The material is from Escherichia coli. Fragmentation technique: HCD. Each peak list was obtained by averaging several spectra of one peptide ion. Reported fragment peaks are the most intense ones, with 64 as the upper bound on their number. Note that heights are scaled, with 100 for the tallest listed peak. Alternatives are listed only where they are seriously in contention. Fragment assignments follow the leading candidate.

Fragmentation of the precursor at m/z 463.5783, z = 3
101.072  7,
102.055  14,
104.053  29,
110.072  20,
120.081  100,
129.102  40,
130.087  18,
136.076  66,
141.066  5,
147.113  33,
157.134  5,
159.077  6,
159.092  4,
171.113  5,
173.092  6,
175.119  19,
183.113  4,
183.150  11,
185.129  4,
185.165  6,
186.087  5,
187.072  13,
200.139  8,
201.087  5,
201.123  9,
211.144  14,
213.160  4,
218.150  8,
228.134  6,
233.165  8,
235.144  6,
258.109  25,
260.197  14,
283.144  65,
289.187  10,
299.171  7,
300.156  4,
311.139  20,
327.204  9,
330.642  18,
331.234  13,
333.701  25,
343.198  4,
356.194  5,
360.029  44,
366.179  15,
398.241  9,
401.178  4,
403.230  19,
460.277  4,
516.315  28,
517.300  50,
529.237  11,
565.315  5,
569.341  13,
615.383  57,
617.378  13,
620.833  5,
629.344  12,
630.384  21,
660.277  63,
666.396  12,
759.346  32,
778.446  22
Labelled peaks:
imm(Q): 101.072
imm(E): 102.055
imm(M): 104.053
y1-H2O: 129.102
y1-NH3: 130.087
y1: 147.113
internal-GEA: 258.109
y2: 260.197
internal-LGE: 300.156
b5²⁺: 330.642
y3: 331.234
internal-RED: 401.178
y4: 460.277
y5: 517.300
internal-QRED: 529.237
y10²⁺: 565.315
y11-NH3²⁺: 620.833
y11²⁺: 629.344
y6: 630.384
b5: 660.277
b6: 759.346
Peptide: MQREDVLGEALK
Confidence: 99%
Chemical formula: C58H101N17O20S
Calculated monoisotopic mass: 1387.7129 Da
Share of listed intensity explained: 37%
Backbone bonds with an ion: 9 of 11
Source protein: HTH-type transcriptional regulator YjdC (yjdC, P0ACU7)
Location: 1-12
Residues whose order the peaks leave open: R3-D5